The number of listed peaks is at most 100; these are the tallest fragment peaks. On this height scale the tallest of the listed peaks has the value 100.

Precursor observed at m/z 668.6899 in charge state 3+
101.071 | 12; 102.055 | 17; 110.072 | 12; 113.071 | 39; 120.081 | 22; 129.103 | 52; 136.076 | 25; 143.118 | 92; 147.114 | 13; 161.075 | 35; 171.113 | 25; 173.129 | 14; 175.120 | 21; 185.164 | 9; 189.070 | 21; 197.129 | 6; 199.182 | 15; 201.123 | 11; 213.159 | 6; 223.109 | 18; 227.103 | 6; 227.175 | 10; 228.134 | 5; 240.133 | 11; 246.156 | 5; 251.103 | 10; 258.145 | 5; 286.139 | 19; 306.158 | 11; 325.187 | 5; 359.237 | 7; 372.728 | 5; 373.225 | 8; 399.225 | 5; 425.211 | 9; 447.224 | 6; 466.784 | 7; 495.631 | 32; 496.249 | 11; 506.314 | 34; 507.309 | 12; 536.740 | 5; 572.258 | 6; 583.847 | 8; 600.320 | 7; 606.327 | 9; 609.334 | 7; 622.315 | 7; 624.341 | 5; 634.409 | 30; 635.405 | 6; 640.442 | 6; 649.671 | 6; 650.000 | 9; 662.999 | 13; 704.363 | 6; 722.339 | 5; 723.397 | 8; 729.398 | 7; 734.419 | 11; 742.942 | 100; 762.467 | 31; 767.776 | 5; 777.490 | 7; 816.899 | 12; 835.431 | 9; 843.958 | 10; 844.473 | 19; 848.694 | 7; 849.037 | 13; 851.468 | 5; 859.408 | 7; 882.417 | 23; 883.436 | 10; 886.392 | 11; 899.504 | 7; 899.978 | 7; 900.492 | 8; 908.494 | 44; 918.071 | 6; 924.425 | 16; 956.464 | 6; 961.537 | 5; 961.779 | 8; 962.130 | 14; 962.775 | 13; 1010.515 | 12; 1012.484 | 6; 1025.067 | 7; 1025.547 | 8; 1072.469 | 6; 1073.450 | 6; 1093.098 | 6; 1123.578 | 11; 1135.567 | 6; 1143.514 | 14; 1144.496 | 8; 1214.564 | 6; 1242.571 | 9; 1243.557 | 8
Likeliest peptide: GMESDPRGLEAVQKFLAR [fairly confident, 90%]
Modifications: none
Chemical formula: C86H142N26O27S
Calculated mass: 2003.0258 Da
Precursor mass error: +11.0 ppm
Intensity explained: 35%
Bonds covered: 11 of 17
Protein: Putative GTP cyclohydrolase 1 type 2, NIF3 family (SAMN02745219_01371, A0A1M6F5F7)
Position in protein: 14-31
Neutral mass: 2003.048 Da
Order taken from the database: G1-M2, S4-D5, P6-E10
Ion assignments: 175.120 is y1, 246.156 is y2, 359.237 is y3, 506.314 is y4, 634.409 is y5, 762.467 is y6, 466.784 is y8++, 742.942 is y13++, 843.958 is y15++, 908.494 is y16++, 189.070 is b2, 1072.469 is b10, 536.740 is b10++, 1143.514 is b11, 572.258 is b11++, 1242.571 is b12, 373.225 is y6-NH3++, 734.419 is y13-NH3++, 899.978 is y16-NH3++, 161.075 is a2, 662.999 is precursor-NH3+++, 101.071 is imm. Q, 102.055 is imm. E, 120.081 is imm. F

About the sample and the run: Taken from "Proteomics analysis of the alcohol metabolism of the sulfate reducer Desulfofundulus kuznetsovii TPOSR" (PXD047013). Sampled organism(s): Desulfofundulus sp. TPOSR. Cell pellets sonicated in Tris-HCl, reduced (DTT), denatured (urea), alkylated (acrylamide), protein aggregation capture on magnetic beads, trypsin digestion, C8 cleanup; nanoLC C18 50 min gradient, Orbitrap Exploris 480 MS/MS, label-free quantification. Sample details: strain: TPOSR (DSM 110707); genome: GCF_011393055.1; material: cells; treatment: lactate (20 mM) as electron donor; time: mid-exponential phase. The sample was digested using trypsin. Spectra were recorded on Orbitrap Exploris 480 using HCD fragmentation.